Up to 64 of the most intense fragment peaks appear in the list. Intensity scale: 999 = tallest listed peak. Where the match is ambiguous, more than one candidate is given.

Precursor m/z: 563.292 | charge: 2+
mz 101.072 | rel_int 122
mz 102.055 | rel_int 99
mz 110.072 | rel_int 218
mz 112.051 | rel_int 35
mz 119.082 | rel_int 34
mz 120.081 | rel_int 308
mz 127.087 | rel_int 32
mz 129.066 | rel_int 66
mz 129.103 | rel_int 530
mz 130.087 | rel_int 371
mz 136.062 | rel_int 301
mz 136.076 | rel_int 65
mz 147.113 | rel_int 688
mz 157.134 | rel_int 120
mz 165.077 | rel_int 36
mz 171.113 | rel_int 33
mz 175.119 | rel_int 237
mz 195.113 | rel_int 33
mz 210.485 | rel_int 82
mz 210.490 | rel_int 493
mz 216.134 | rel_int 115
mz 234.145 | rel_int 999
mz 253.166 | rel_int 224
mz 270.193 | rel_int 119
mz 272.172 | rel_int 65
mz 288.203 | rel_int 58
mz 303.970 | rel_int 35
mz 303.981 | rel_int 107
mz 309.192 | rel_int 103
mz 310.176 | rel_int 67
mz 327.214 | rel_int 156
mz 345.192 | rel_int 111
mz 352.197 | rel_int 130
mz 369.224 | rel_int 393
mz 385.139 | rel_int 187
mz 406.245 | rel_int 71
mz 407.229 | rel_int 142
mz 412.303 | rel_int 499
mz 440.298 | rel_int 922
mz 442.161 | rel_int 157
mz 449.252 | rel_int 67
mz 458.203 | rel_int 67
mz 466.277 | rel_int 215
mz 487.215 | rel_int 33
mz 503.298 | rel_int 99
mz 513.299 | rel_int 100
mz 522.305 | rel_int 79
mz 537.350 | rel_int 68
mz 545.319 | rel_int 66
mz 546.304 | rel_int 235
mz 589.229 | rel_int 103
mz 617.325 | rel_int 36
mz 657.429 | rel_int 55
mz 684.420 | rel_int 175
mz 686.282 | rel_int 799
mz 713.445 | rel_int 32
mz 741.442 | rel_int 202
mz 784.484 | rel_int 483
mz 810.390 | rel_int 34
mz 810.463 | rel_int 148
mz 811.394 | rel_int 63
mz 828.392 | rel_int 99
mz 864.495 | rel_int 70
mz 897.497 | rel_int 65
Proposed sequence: LRGLPFGC(+47.98)SK
Estimated probability: 90%
Runners-up: none
Modified residues: trioxidation on C8
Theoretical neutral mass: 1124.5648 Da
Cleavages seen: 8 of 9
Observed mass: 1124.569 Da
Fragment ions: 234.145 y2, 440.298 b4, 686.282 y6, 147.113 y1, 129.103 y1-18, 412.303 a4, 130.087 y1-17, 120.081 immonium F, 253.166 b2-17, 741.442 b7, 385.139 y3, 684.420 b6, 442.161 y4, 327.214 b3, 270.193 b2, 216.134 y2-18, 589.229 y5, 537.350 b5, 171.113 internal-GL, 713.445 a7

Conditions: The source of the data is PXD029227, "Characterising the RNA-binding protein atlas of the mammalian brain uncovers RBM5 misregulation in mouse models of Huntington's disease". Sampled organism(s): Mus musculus. Brain hemispheres were dissociated to single cells, UV254-cross-linked or not, lysed in GndHCl and LysC-digested. Lysates were pre-cleared with empty beads (some samples), pulled down with oligo(dT), RNase-treated and trypsin-digested. Peptides were desalted on SCX/C18 StageTips and run by nanoLC-MS/MS on a Q Exactive HF with HCD DDA top12. Recorded for this sample: material: brain hemisphere dissociated cells; genotype: wild type (R6/2 littermate); treatment: UV cross-linked (254 nm); extract: oligo(dT) pull-down of RNA-bound peptides; method: Q Exactive HF, C18 nanoLC, DDA. Cleavage enzyme: trypsin. Fragmentation | HCD.